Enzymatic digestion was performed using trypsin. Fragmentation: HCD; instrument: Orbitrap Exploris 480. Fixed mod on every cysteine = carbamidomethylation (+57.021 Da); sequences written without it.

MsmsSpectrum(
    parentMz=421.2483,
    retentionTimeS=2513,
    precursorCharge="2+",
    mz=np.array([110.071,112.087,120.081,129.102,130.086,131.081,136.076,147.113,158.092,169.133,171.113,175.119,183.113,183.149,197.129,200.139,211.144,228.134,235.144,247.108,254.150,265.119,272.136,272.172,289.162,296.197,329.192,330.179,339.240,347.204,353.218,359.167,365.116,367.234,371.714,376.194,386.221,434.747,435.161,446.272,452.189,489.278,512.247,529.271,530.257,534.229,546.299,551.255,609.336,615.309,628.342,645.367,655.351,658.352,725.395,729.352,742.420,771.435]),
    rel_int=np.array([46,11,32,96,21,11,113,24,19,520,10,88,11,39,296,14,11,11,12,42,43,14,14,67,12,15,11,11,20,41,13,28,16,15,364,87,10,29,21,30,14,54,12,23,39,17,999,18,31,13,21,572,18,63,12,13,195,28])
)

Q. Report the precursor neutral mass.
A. First m/z − 1.00728, then × 2: 840.482 Da.

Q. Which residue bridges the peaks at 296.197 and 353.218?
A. That is a gap of 57.021, so it matches glycine (G) (residue mass 57.021).

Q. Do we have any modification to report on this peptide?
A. None to report.

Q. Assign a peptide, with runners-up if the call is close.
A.
  VPVGISNR (99%)

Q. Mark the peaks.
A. Imm-R-NH3 112.087; y1-NH3 158.092; a2 169.133; int(GI) 171.113; y1 175.119; b2 197.129; int(PVG) 254.150; y2-NH3 272.136; y2 289.162; b3 296.197; b4 353.218; y3-NH3 359.167; int(PVGI) 367.234; y7++ 371.714; y3 376.194; y4 489.278; y5-NH3 529.271; y5 546.299; y6-NH3 628.342; y6 645.367; y7-NH3 725.395; y7 742.420
Looks chimeric with: QGHEVVYVTAR (3+), giving y3 347.204; y4 446.272; b4 452.189; b5 551.255; y5 609.336